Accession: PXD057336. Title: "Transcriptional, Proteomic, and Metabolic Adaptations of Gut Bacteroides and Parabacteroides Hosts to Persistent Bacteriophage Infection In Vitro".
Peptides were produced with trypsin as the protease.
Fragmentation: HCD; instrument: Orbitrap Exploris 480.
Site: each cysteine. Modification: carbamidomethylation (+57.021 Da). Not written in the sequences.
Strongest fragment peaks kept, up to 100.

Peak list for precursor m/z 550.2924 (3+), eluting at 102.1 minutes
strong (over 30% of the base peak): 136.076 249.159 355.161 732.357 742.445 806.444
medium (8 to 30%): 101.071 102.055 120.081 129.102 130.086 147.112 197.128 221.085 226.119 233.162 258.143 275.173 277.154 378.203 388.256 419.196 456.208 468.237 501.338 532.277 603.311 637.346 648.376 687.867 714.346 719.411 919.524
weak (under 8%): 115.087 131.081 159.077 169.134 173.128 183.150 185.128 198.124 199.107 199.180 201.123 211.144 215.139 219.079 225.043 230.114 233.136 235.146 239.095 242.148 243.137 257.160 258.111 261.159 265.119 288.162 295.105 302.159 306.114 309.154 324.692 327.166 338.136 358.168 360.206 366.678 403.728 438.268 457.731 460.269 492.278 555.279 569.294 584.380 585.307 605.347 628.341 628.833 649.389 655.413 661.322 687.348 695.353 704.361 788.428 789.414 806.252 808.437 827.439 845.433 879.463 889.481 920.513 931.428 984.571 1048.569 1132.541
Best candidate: TPDYIPNISPYIQK
ID confidence: 0.90
Alternative assignments: none
Formula: C77H117N17O23 | Theoretical neutral mass: 1647.8508 Da | Error: +2.8 ppm | Bond coverage: 6 of 13 | Neutral mass: 1647.855 Da
What each peak is: {"Imm-Y": 136.076, "y1+": 147.112, "y5+": 648.376, "y3+": 388.256, "y1-H2O+": 129.102, "y2+": 275.173, "y2-NH3+": 258.143, "Imm-Q": 101.071, "y1-NH3+": 130.086, "y2-H2O+": 257.160, "b6+": 687.348, "y5++": 324.692, "b2+": 199.107}
Another precursor seems to contribute: LYTPQEISAM[Oxidation]ILQK, charge 3, m/z 550.96; its peaks: b2+ 277.154, b3+ 378.203, y4+ 501.338, y6+ 719.411, b6+ 732.357, y7+ 806.444, y9+ 1048.569